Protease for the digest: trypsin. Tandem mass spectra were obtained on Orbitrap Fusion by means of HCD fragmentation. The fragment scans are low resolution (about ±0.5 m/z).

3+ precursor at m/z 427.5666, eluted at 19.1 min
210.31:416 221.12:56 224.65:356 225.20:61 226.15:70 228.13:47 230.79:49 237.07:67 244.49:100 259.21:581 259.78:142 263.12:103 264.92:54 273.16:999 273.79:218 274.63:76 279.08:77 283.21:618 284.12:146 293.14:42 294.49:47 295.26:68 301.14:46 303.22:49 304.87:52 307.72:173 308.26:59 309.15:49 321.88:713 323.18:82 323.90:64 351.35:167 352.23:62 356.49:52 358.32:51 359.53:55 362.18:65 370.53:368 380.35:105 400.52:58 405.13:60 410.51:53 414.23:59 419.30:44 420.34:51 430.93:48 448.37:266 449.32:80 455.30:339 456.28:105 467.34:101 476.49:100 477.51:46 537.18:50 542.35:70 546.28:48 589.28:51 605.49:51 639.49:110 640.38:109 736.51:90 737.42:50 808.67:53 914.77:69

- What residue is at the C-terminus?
  G = glycine.

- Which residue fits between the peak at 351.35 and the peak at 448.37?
  The gap equals 97.02 and corresponds to proline (P), which has a residue mass of 97.05.

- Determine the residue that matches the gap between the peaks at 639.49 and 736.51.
  Gap of 97.02 observed, consistent with residue mass 97.05 for proline (P).

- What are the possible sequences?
  GHRPPPPSPGKPG (secure, 99%)

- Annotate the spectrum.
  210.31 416 unassigned
221.12 56 unassigned
224.65 356 b4²⁺
225.20 61 unassigned
226.15 70 unassigned
228.13 47 unassigned
230.79 49 unassigned
237.07 67 unassigned
244.49 100 unassigned
259.21 581 unassigned
259.78 142 unassigned
263.12 103 unassigned
264.92 54 unassigned
273.16 999 b5²⁺
273.79 218 unassigned
274.63 76 unassigned
279.08 77 unassigned
283.21 618 y3-H2O
284.12 146 unassigned
293.14 42 unassigned
294.49 47 unassigned
295.26 68 unassigned
301.14 46 unassigned
303.22 49 unassigned
304.87 52 unassigned
307.72 173 unassigned
308.26 59 unassigned
309.15 49 unassigned
321.88 713 b6²⁺
323.18 82 unassigned
323.90 64 unassigned
351.35 167 b3
352.23 62 unassigned
356.49 52 unassigned
358.32 51 y4
359.53 55 unassigned
362.18 65 unassigned
370.53 368 b7²⁺
380.35 105 unassigned
400.52 58 unassigned
405.13 60 unassigned
410.51 53 unassigned
414.23 59 unassigned
419.30 44 unassigned
420.34 51 unassigned
430.93 48 unassigned
448.37 266 b4
449.32 80 b4 isotope
455.30 339 y5
456.28 105 y5 isotope
467.34 101 unassigned
476.49 100 unassigned
477.51 46 unassigned
537.18 50 unassigned
542.35 70 y6
546.28 48 unassigned
589.28 51 unassigned
605.49 51 unassigned
639.49 110 y7
640.38 109 unassigned
736.51 90 y8
737.42 50 y8 isotope
808.67 53 unassigned
914.77 69 unassigned

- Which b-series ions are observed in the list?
  b3, b4, b5, b6 and b7.

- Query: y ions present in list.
  y4, y5, y6, y7 and y8.

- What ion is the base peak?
  The peak at m/z 273.16 comes from b5²⁺, that is, the first 5 residues (GHRPP), charge 2+.

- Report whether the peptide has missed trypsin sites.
  None present.